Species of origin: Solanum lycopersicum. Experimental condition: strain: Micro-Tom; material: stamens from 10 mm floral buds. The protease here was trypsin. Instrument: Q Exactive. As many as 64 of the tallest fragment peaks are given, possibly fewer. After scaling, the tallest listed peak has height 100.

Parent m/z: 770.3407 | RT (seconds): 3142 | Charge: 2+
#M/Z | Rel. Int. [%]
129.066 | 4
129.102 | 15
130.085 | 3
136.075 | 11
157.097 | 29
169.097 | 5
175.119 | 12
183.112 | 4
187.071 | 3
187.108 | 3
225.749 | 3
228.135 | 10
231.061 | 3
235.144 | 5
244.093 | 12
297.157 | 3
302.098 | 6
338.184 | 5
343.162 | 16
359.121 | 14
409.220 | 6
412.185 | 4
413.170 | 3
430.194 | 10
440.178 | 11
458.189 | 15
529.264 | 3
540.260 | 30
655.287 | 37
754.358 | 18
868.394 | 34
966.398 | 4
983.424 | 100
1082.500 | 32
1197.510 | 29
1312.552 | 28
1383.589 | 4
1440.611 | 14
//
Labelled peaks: 175.12 is y1, 338.18 is y2, 409.22 is y3, 540.26 is y4, 655.29 is y5, 754.36 is y6, 868.39 is y7, 983.42 is y8, 1082.50 is y9, 1312.55 is y11, 1383.59 is y12, 1440.61 is y13, 157.10 is b2, 228.14 is b3, 343.16 is b4, 458.19 is b5, 966.40 is y8-NH3, 440.18 is b5-H2O, 129.10 is a2, 430.19 is a5, 129.07 is internal GA, 187.07 is internal AD, 231.06 is internal DD, 244.09 is internal GAD, 302.10 is internal ADD, 359.12 is internal GADD, 136.08 is Y immonium
Proposed peptide: VGADDVDNVDMAYR
Probability: 99%
Mods: none
Molecular formula: C63H98N18O25S
Calculated mass: 1538.6671 Da
Precursor mass error: -0.2 ppm
Matched intensity: 88%
Backbone bonds with an ion: 13 of 13
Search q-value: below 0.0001
Organism: Solanum lycopersicum
Observed mass: 1538.667 Da
Residues the ladder does not order: none